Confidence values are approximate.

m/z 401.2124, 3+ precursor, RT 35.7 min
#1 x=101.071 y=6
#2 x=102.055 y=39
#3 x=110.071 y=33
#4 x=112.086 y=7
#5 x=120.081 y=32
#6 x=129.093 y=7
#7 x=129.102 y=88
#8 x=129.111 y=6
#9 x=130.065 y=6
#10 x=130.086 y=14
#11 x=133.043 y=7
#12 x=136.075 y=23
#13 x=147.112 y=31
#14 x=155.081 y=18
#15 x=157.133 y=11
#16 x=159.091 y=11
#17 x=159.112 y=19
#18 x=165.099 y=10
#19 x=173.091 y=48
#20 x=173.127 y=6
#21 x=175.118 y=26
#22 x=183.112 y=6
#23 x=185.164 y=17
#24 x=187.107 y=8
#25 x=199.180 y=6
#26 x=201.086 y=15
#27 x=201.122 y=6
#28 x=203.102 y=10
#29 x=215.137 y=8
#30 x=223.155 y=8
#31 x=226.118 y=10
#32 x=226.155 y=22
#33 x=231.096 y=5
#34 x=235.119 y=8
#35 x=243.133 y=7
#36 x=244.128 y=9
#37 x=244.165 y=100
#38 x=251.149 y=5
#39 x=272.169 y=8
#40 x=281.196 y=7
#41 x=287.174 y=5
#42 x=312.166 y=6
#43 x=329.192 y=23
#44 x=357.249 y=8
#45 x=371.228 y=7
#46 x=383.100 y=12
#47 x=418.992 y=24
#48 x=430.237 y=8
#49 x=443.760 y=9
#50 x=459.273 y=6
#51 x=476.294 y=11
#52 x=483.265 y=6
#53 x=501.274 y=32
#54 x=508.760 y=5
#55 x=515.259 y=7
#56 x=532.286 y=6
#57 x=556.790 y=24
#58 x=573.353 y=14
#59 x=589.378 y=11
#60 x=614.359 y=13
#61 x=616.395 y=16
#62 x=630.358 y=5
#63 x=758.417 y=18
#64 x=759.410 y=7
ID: AEDKGAC[+57.0215]LLPK
Estimated probability: 99%
Calculated mass: 1200.6173 Da
Mass error: -1.6 ppm
Backbone bonds with an ion: 7 of 10
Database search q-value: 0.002
Cleavage: one end was not made by the enzyme
Residues the ladder does not order: A1-E2, G5-A6, C7-L8
Fragment ions: 244.165 = y2, 129.102 = y1-H2O, 173.091 = a2, 102.055 = E immonium, 501.274 = y9²⁺, 147.112 = y1, 556.790 = y10-H2O²⁺, 226.155 = y2-H2O, 758.417 = y7, 201.086 = b2, 130.086 = y1-NH3, 443.760 = y8²⁺, 357.249 = y3, 133.043 = C(cam) immonium, 630.358 = y5

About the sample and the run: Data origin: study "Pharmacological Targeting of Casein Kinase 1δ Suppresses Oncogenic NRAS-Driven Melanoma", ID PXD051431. The sample was taken from Homo sapiens. The study asks how oncogenic NRAS Q61 mutants are stabilised in melanoma and identifies CK1δ and the deubiquitinase USP46 as regulators. Tandem affinity purification coupled to mass spectrometry was used to find interactors of FLAG-S-tagged NRAS Q61R and USP46, compared with an empty vector control, in melanoma cells. FLAG-S tandem affinity purification (anti-FLAG gel, 3xFLAG elution, S-protein agarose), on-bead reduction, alkylation, trypsin digestion, C18 desalting; EASY-nLC 1200 with Orbitrap mass spectrometer, MaxQuant search against human UniProt. The sample: material: cells; treatment: bait: FLAG-S-USP46; extract: tandem affinity purification (anti-FLAG then S-protein). The protease here was trypsin. Run on Q Exactive, fragmented with HCD.